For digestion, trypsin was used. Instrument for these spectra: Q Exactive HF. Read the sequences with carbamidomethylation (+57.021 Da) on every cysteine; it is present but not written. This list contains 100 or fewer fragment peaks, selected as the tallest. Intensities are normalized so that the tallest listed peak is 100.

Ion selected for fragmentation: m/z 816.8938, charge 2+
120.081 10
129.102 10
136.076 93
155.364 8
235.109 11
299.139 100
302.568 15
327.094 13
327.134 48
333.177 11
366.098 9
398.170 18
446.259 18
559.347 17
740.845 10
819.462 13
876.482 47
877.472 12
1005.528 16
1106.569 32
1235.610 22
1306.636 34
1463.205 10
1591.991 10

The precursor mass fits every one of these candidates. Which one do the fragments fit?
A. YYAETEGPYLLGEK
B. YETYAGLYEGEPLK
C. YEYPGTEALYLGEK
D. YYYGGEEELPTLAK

A, namely YYAETEGPYLLGEK.

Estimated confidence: confident
Peaks accounted for:
129.102 → y1-H2O+
136.076 → immonium Y
235.109 → internal-YA
299.139 → a2+
327.134 → b2+
333.177 → y3+
398.170 → b3+
446.259 → y4+
559.347 → y5+
819.462 → y7+
876.482 → y8+
1005.528 → y9+
1106.569 → y10+
1235.610 → y11+
1306.636 → y12+